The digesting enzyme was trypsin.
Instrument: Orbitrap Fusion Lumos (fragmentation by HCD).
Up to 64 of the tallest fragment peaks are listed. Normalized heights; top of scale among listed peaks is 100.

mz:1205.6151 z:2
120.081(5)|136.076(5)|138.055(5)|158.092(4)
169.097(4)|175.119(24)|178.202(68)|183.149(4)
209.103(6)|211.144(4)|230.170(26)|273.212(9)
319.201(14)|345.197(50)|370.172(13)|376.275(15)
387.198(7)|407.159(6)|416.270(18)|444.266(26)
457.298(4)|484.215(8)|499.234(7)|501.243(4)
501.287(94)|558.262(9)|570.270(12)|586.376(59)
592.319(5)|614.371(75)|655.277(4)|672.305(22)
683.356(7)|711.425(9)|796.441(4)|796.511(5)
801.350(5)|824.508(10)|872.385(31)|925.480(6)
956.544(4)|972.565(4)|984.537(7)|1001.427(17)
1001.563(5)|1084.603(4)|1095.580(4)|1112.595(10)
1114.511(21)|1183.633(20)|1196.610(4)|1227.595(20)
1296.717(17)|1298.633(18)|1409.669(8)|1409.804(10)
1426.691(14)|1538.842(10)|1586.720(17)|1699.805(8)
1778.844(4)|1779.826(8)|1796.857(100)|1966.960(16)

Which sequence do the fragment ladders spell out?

Precursor (2+) at m/z 1205.6151: neutral mass 2409.216 Da.

The y ions, taken from the C-terminus, build up from water plus a proton (19.018):
y1 175.119: +156.101 = R
y3 387.198: +212.079 = possibly D + P (order not shown)
y4 501.243: +114.045 = N
y5 558.262: +57.019 = G
y6 672.305: +114.043 = N
y7 801.350: +129.045 = E
y8 872.385: +71.035 = A
y9 1001.427: +129.042 = E
y10 1114.511: +113.084 = L/I
y11 1227.595: +113.084 = L/I
y12 1298.633: +71.038 = A
y13 1426.691: +128.058 = Q
y14 1586.720: +160.029 = C(+57.02)
y15 1699.805: +113.085 = L/I
y16 1796.857: +97.052 = P
y18 1966.960: +170.103 = possibly A + V, or G + L/I (order not shown)
From the final y ion to the whole peptide (MH+): 443.26 = possibly D + V, after taking off the terminal +229.16 (order not shown)

The b ladder begins at 1.007 (a proton) and is read from the N-terminus:
b1 345.197: +344.190 = D with the terminal +229.16
b2 444.266: +99.069 = V
b3 501.287: +57.021 = G
b4 614.371: +113.084 = L/I
b5 711.425: +97.054 = P
b6 824.508: +113.083 = L/I
b7 984.537: +160.029 = C(+57.02)
b8 1112.595: +128.058 = Q
b9 1183.633: +71.038 = A
b10 1296.717: +113.084 = L/I
b11 1409.804: +113.087 = L/I
b12 1538.842: +129.038 = E

Combined: (+229.16)-DVGLPLC(+57.02)QALLEAENGN{212.079}R. These steps give only the mass of each gap. L stands for leucine or isoleucine, which have the same mass.

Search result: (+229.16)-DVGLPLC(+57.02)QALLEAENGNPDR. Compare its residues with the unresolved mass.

212.079 = PD (calculated 212.080)
Calculated mass 2409.216 Da; observed 2409.216 Da.

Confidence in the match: 99%
Annotated peaks:
mz,ion
158.092,y1-NH3
175.119,y1
183.149,LP-CO internal
211.144,LP internal
230.170,cleaved tag
345.197,b1
370.172,y3-NH3
387.198,y3
416.270,a2
444.266,b2
484.215,y4-NH3
499.234,PLC(+57.02)Q internal
501.243,y4
501.287,b3
558.262,y5
570.270,PLC(+57.02)QA internal
586.376,a4
614.371,b4
655.277,y6-NH3
672.305,y6
683.356,PLC(+57.02)QAL internal
711.425,b5
796.511,a6
801.350,y7
824.508,b6
872.385,y8
956.544,a7
984.537,b7
1001.427,y9
1084.603,a8
1112.595,b8
1114.511,y10
1183.633,b9
1196.610,prec-H2O^2
1227.595,y11
1296.717,b10
1298.633,y12
1409.669,y13-NH3
1409.804,b11
1426.691,y13
1538.842,b12
1586.720,y14
1699.805,y15
1778.844,y16-H2O
1779.826,y16-NH3
1796.857,y16
1966.960,y18